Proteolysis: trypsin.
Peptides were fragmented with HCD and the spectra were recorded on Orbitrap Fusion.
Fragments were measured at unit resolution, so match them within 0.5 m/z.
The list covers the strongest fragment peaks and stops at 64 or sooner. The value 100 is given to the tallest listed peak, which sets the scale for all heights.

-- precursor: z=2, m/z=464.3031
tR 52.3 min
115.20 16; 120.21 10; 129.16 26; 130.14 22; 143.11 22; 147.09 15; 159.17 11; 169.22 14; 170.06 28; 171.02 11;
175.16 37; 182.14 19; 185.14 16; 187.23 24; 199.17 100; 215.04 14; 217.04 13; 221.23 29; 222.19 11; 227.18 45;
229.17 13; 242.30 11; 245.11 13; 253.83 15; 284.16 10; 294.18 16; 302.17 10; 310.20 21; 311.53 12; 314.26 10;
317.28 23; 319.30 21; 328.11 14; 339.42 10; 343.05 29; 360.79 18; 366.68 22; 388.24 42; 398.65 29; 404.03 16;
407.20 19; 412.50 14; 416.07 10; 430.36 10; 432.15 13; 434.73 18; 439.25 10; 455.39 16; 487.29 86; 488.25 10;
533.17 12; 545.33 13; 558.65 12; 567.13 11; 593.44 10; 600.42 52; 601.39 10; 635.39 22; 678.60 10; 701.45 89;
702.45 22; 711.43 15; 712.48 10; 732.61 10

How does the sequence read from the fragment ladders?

The precursor m/z of 464.3031 at charge 2+ translates to a neutral mass of 926.592 Da.

y ions in order from the C-terminus, measured from water plus a proton (19.018):
y1 175.16: +156.14 = R
y3 317.28: +142.12 = perhaps A + A
y4 388.24: +70.96 = A
y5 487.29: +99.05 = V
y6 600.42: +113.13 = L/I
y7 701.45: +101.03 = T
The last y ion falls 226.15 short of MH+, which corresponds to maybe E + P, or L/I + L/I; order not shown

From these steps alone: <gap 226.15>TLVA<gap 142.12>R. I and L are not distinguished.

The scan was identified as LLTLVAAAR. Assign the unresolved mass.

LL weighs 226.168, for the gap of 226.15.
AA weighs 142.074, for the gap of 142.12.
The whole peptide comes to 926.591 Da, against 926.592 measured.

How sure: 99%
Fragment matches: 175.16 -> y1, 199.17 -> a2, 227.18 -> b2, 229.17 -> y2-NH3, 310.20 -> b3-H2O, 317.28 -> y3, 388.24 -> y4, 455.39 -> parent-H2O(2+), 487.29 -> y5, 488.25 -> y5 13C, 593.44 -> b6-H2O, 600.42 -> y6, 601.39 -> y6 13C, 701.45 -> y7, 702.45 -> y7 13C